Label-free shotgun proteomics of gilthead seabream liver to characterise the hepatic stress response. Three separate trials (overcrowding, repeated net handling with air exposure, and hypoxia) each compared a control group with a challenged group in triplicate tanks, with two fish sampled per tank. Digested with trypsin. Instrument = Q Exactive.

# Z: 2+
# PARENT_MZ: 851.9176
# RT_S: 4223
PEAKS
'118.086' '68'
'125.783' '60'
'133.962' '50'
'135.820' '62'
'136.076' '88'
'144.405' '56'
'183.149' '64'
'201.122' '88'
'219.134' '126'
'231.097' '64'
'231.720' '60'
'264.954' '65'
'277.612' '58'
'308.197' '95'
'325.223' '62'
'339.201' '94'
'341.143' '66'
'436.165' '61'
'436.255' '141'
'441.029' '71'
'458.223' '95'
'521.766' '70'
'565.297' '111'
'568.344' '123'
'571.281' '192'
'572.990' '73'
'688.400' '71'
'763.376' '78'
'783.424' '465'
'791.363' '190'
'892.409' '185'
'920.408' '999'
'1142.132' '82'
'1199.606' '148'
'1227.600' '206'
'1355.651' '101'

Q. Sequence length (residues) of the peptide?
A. It has 15 residues.

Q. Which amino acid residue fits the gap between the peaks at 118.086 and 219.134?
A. It works out to 101.048, which fits threonine (T) (residue mass 101.048).

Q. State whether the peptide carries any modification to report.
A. None to report.

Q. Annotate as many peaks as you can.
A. 118.086 y1, 136.076 Imm-Y, 201.122 a2, 219.134 y2, 231.097 int. ET, 308.197 int. PPI, 339.201 int. PIQ, 436.255 int. PPIQ, 458.223 y4-H2O, 565.297 int. PPIQE, 571.281 b5, 763.376 a7, 783.424 y7, 791.363 b7, 892.409 a8, 920.408 b8, 1199.606 a11, 1227.600 b11, 1355.651 b12

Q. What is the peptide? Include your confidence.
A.
#1 VERADGYEPPIQETV	confident

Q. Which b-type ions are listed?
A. b5, b7, b8, b11 and b12.